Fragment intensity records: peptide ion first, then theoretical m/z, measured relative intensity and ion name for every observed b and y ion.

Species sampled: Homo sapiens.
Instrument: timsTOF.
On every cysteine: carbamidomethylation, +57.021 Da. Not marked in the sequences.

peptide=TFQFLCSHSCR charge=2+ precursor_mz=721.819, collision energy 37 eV
(249.123) 88.43 (b(2))
(335.150) 21.77 (y(2))
(377.182) 100.00 (b(3))
(422.182) 66.65 (y(3))
(524.250) 20.41 (b(4))
(559.241) 56.45 (y(4))
(637.334) 55.08 (b(5))
(646.273) 59.18 (y(5))
(797.365) 72.80 (b(6))
(806.303) 44.21 (y(6))
(919.387) 38.09 (y(7))
(1021.456) 31.30 (b(8))
(1066.456) 92.53 (y(8))
(1194.514) 69.38 (y(9))

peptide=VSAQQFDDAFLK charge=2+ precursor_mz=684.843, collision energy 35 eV
(260.197) 93.55 (y(2))
(386.203) 85.30 (b(4))
(407.265) 38.53 (y(3))
(478.302) 49.54 (y(4))
(514.262) 36.69 (b(5))
(593.329) 100.00 (y(5))
(708.356) 41.28 (y(6))
(855.425) 28.44 (y(7))
(891.384) 22.94 (b(8))
(983.483) 97.27 (y(8))
(1111.542) 52.29 (y(9))
(1182.579) 35.79 (y(10))
(1269.611) 78.91 (y(11))

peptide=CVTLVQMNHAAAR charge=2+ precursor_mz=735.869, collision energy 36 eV
(246.156) 73.34 (y(2))
(260.106) 87.79 (b(2))
(317.193) 70.02 (y(3))
(361.154) 100.00 (b(3))
(388.230) 53.32 (y(4))
(474.238) 38.89 (b(4))
(525.289) 93.31 (y(5))
(573.307) 93.31 (b(5))
(639.332) 51.12 (y(6))
(701.365) 55.57 (b(6))
(770.373) 81.10 (y(7))
(832.406) 33.33 (b(7))
(898.431) 89.99 (y(8))
(997.500) 95.56 (y(9))
(1083.507) 51.12 (b(9))
(1110.584) 78.91 (y(10))
(1154.545) 72.22 (b(10))
(1211.631) 68.90 (y(11))
(1225.582) 53.32 (b(11))
(1296.619) 42.21 (b(12))

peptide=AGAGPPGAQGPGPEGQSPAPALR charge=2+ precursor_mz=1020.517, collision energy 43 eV
(257.124) 54.20 (b(4))
(354.177) 100.00 (b(5))
(456.293) 74.80 (y(4))
(579.289) 74.02 (b(8))
(707.347) 47.34 (b(9))
(764.369) 51.12 (b(10))
(918.443) 51.12 (b(12))
(1122.590) 23.67 (y(11))
(1144.538) 48.85 (b(14))
(1179.612) 41.21 (y(12))
(1333.686) 39.70 (y(14))

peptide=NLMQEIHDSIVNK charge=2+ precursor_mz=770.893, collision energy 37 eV
(261.156) 79.15 (y(2))
(487.233) 100.00 (b(4))
(616.276) 94.78 (b(5))
(675.367) 59.38 (y(6))
(729.360) 92.72 (b(6))
(812.426) 56.25 (y(7))
(925.510) 40.62 (y(8))
(1068.478) 57.28 (b(9))
(1182.611) 30.20 (y(10))
(1280.630) 36.45 (b(11))

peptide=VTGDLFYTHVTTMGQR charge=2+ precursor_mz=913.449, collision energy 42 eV
(373.172) 61.77 (b(4))
(491.239) 100.00 (y(4))
(693.335) 28.42 (y(6))
(792.403) 43.73 (y(7))
(897.435) 41.53 (b(8))
(929.462) 67.24 (y(8))
(1340.642) 18.58 (y(11))

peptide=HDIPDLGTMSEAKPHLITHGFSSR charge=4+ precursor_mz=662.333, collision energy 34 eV
(253.093) 31.40 (b(2))
(262.151) 45.41 (y(2))
(345.670) 50.24 (y(6)²⁺)
(346.174) 39.14 (b(6)²⁺)
(366.177) 36.23 (b(3))
(374.685) 42.04 (b(7)²⁺)
(396.193) 32.37 (y(7)²⁺)
(496.251) 13.53 (y(4))
(509.277) 42.99 (y(9)²⁺)
(534.245) 17.40 (b(10)²⁺)
(553.273) 59.42 (y(5))
(578.257) 77.78 (b(5))
(626.333) 100.00 (y(11)²⁺)
(690.332) 28.03 (y(6))
(691.341) 14.01 (b(6))
(725.899) 27.05 (y(13)²⁺)
(748.362) 58.45 (b(7))
(791.379) 22.71 (y(7))
(815.388) 50.24 (b(15)²⁺)
(833.937) 47.83 (y(15)²⁺)
(849.410) 28.98 (b(8))
(871.930) 32.37 (b(16)²⁺)
(899.457) 60.40 (y(16)²⁺)
(904.464) 25.12 (y(8))
(949.981) 31.40 (y(17)²⁺)
(978.491) 23.67 (y(18)²⁺)
(978.996) 69.58 (b(18)²⁺)
(980.451) 10.14 (b(9))
(1017.548) 71.00 (y(9))
(1035.033) 79.69 (y(19)²⁺)
(1141.073) 28.03 (y(21)²⁺)
(1154.607) 27.54 (y(10))
(1196.525) 12.56 (b(11))
(1197.615) 22.22 (y(22)²⁺)
(1251.659) 21.74 (y(11))

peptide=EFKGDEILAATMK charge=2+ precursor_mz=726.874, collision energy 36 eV
(278.153) 59.81 (y(2))
(379.201) 47.24 (y(3))
(450.238) 35.67 (y(4))
(462.235) 52.25 (b(4))
(521.275) 23.62 (y(5))
(577.262) 100.00 (b(5))
(634.359) 57.28 (y(6))
(706.304) 32.15 (b(6))
(747.443) 24.62 (y(7))
(876.486) 31.67 (y(8))
(932.472) 51.27 (b(8))
(991.513) 34.67 (y(9))
(1003.509) 25.63 (b(9))
(1048.534) 23.12 (y(10))
(1074.547) 38.70 (b(10))
(1175.594) 59.28 (b(11))
(1176.629) 27.12 (y(11))
(1306.635) 23.62 (b(12))

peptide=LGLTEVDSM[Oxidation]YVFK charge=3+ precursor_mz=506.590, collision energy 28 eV
(284.197) 45.24 (b(3))
(567.263) 54.79 (y(9)²⁺)
(617.787) 56.01 (y(10)²⁺)
(674.329) 40.26 (y(11)²⁺)
(702.839) 70.12 (y(12)²⁺)
(703.348) 100.00 (y(5))
(1234.566) 12.45 (y(10))

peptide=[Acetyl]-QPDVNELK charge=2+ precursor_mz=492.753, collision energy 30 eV
(260.197) 93.51 (y(2))
(383.156) 100.00 (b(3))
(389.239) 21.07 (y(3))
(482.225) 45.61 (b(4))
(503.282) 43.29 (y(4))
(596.267) 74.71 (b(5))
(602.351) 15.32 (y(5))
(725.310) 72.41 (b(6))
(838.394) 21.84 (b(7))

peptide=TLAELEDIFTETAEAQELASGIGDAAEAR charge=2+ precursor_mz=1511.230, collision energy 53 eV
(246.156) 20.39 (y(2))
(375.199) 24.21 (y(3))
(446.236) 47.78 (y(4))
(528.303) 100.00 (b(5))
(632.300) 47.78 (y(6))
(657.345) 49.05 (b(6))
(689.321) 70.70 (y(7))
(772.372) 42.68 (b(7))
(859.427) 28.03 (y(9))
(885.456) 39.50 (b(8))
(946.459) 18.47 (y(10))
(1017.496) 17.83 (y(11))
(1262.615) 26.12 (b(11))
(1387.681) 51.61 (y(14))
(1563.742) 22.29 (b(14))

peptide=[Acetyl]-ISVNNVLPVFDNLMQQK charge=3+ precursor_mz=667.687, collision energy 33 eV
(456.245) 27.59 (b(4))
(512.250) 43.85 (y(8)²⁺)
(534.270) 39.89 (y(4))
(570.288) 42.36 (b(5))
(610.311) 89.65 (y(10)²⁺)
(666.853) 36.45 (y(11)²⁺)
(669.357) 100.00 (b(6))
(761.397) 34.99 (y(6))
(782.441) 52.69 (b(7))
(876.424) 46.31 (y(7))
(1023.493) 28.08 (y(8))
(1122.561) 23.65 (y(9))
(1219.614) 36.45 (y(10))
(1332.698) 34.99 (y(11))